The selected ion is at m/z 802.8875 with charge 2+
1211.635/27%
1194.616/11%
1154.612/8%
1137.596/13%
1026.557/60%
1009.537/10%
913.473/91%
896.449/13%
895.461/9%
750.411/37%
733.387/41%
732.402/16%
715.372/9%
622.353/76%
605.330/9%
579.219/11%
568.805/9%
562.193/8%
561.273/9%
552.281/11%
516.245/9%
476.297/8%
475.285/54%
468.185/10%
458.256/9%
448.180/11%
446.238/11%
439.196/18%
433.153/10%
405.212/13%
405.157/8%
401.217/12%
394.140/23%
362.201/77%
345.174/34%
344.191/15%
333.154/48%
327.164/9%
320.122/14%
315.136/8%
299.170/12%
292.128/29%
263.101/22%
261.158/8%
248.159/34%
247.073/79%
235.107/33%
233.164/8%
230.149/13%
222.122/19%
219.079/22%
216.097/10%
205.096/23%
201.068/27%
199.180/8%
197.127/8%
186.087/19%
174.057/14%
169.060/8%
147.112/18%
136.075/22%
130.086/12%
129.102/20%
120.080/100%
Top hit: MDFGQLYQFLNTK
Assignment confidence: 99%
Modifications: none; Matched intensity: 89%; Protein: RWD domain-containing protein 2B (RWDD2B, P57060); Residues: 292-304; Species: Homo sapiens; Neutral mass: 1603.760 Da; Residues the ladder does not order: M1-D2
Ions assigned:
| m/z | ion |
|---|---|
| 147.112 | y1 |
| 248.159 | y2 |
| 362.201 | y3 |
| 475.285 | y4 |
| 622.353 | y5 |
| 750.411 | y6 |
| 913.473 | y7 |
| 1026.557 | y8 |
| 1154.612 | y9 |
| 1211.635 | y10 |
| 247.073 | b2 |
| 394.140 | b3 |
| 579.219 | b5 |
| 129.102 | y1-H2O |
| 130.086 | y1-NH3 |
| 230.149 | y2-H2O |
| 344.191 | y3-H2O |
| 345.174 | y3-NH3 |
| 458.256 | y4-NH3 |
| 605.330 | y5-NH3 |
| 732.402 | y6-H2O |
| 733.387 | y6-NH3 |
| 895.461 | y7-H2O |
| 896.449 | y7-NH3 |
| 1009.537 | y8-NH3 |
| 1137.596 | y9-NH3 |
| 568.805 | y9-H2O 2+ |
| 1194.616 | y10-NH3 |
| 433.153 | b4-H2O |
| 562.193 | b5-NH3 |
| 219.079 | a2 |
| 186.087 | internal GQ |
| 205.096 | internal FG |
| 216.097 | internal NT |
| 233.164 | internal FL-CO |
| 235.107 | internal DF-CO |
| 261.158 | internal FL |
| 263.101 | internal DF |
| 292.128 | internal YQ |
| 299.170 | internal GQL |
| 320.122 | internal DFG |
| 333.154 | internal FGQ |
| 405.212 | internal QLY |
| 439.196 | internal YQF |
| 446.238 | internal FGQL |
| 448.180 | internal DFGQ |
| 552.281 | internal LYQF |
| 120.080 | Imm-F |
| 136.075 | Imm-Y |

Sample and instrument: The material is from Homo sapiens. Fragmentation type: HCD.